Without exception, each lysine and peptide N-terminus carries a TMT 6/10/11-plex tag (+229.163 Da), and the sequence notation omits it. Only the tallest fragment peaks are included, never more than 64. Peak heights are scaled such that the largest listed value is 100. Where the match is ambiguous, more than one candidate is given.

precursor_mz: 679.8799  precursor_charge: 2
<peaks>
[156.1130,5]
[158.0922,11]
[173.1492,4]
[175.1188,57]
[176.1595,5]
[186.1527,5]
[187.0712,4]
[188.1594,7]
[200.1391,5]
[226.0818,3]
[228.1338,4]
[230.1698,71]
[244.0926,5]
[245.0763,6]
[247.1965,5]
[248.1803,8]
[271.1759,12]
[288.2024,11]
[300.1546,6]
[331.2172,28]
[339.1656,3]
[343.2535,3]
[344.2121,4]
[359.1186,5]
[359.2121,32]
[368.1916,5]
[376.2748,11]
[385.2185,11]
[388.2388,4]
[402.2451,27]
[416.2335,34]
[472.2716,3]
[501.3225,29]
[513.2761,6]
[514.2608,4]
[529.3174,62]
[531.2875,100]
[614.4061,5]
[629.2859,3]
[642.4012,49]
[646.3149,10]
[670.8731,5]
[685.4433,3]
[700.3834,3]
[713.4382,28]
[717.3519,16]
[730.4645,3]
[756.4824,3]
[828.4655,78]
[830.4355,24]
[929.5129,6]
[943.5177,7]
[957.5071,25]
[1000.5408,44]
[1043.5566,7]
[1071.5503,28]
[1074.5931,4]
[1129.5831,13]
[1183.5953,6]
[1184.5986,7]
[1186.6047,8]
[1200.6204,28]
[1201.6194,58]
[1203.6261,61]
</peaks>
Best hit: EGILADENLR - fairly high
Modifications: only the fixed ones
Chemical formula: C55[13C]4H100N15[15N]O20
Calculated monoisotopic mass: 1357.7404 Da
Error: +3.5 ppm
Bonds covered: 9 of 9
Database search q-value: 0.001
Protein match: Eukaryotic translation elongation factor 2 (eEF2, P13060)
Position in protein: 675-684
Protein's organism: Drosophila melanogaster
Measured neutral mass: 1357.745 Da
Annotation: 175.12 = y(1) +R | 288.20 = y(2) +L | 402.25 = y(3) +N | 531.29 = y(4) +E | 646.31 = y(5) +D | 717.35 = y(6) +A | 830.44 = y(7) +L | 943.52 = y(8) +I | 1000.54 = y(9) +G | 359.21 = b(1) +E | 416.23 = b(2) +G | 529.32 = b(3) +I | 642.40 = b(4) +L | 713.44 = b(5) +A | 828.47 = b(6) +D | 957.51 = b(7) +E | 1071.55 = b(8) +N | 158.09 = y(1)-NH3 | 271.18 = y(2)-NH3 | 385.22 = y(3)-NH3 | 513.28 = y(4)-H2O | 514.26 = y(4)-NH3 | 629.29 = y(5)-NH3 | 331.22 = a(1) | 388.24 = a(2) | 501.32 = a(3) | 614.41 = a(4) | 685.44 = a(5) | 929.51 = a(7) | 1043.56 = a(8) | 670.87 = parent-H2O^2+ | 187.07 = AD internal | 200.14 = NL-CO internal | 226.08 = EN-H2O internal | 228.13 = NL internal | 244.09 = EN internal | 245.08 = DE internal | 300.15 = LAD internal | 359.12 = DEN internal | 230.17 = whole tag

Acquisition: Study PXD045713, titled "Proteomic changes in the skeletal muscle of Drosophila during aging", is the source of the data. The sample was sourced from Drosophila melanogaster. Sample conditions: run type: fraction series; strain: w1118; material: thorax (skeletal muscle), male; mixed conditions: age 1 week and 8 weeks; fraction: 3. Digestion: trypsin. Spectra were acquired by HCD fragmentation; the instrument was Orbitrap Fusion.